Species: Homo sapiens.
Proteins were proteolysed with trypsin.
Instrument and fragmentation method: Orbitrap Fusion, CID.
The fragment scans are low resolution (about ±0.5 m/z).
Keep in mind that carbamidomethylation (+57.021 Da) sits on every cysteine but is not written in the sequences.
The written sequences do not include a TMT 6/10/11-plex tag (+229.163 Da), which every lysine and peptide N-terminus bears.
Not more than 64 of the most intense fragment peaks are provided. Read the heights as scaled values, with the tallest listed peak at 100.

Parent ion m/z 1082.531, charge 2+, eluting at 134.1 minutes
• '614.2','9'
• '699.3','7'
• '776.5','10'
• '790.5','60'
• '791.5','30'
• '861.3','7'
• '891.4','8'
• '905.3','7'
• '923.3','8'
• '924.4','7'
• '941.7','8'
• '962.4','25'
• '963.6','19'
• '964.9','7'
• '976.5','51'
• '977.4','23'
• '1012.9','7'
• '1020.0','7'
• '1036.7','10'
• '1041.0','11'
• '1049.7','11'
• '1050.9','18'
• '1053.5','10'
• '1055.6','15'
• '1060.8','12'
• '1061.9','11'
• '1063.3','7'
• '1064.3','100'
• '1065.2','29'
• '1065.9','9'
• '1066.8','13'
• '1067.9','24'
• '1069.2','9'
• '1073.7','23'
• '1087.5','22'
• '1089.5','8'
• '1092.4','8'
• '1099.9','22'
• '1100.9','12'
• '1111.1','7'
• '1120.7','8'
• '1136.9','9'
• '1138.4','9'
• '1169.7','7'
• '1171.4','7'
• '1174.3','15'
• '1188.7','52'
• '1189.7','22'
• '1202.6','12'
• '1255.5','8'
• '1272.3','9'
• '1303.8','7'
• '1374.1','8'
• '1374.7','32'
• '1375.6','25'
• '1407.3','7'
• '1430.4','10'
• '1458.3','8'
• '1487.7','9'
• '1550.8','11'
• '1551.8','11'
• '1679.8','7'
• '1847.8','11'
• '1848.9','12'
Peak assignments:
b4 614.2
y6 790.5
y6 13C 791.5
b6 861.3
y7 905.3
y8 962.4
b7 976.5
b7 13C 977.4
precursor-H2O++ 1073.7
b8 1089.5
y10 1188.7
y10 13C 1189.7
b9 1202.6
y11 1303.8
b11 1374.7
b11 13C 1375.6
b12 1487.7
y13 1550.8
y13 13C 1551.8
y14 1679.8
y16 1847.8
y16 13C 1848.9
Putative peptide: SPAESCDLLGDIQTCIR
Estimated confidence: very high, 99%
Also possible: none found
Chemical formula: C86[13C]4H151N24[15N]O32S2
Theoretical neutral mass: 2163.0503 Da
Explained intensity: 45%
Backbone bonds with an ion: 10 of 16
Protein: Myb-binding protein 1A (MYBBP1A, Q9BQG0)
Position in protein: 609-625
Protein's organism: Homo sapiens
Measured neutral mass: 2163.047 Da
Order not fixed by the main ion series: P2-A3, S5-C6, Q13-R17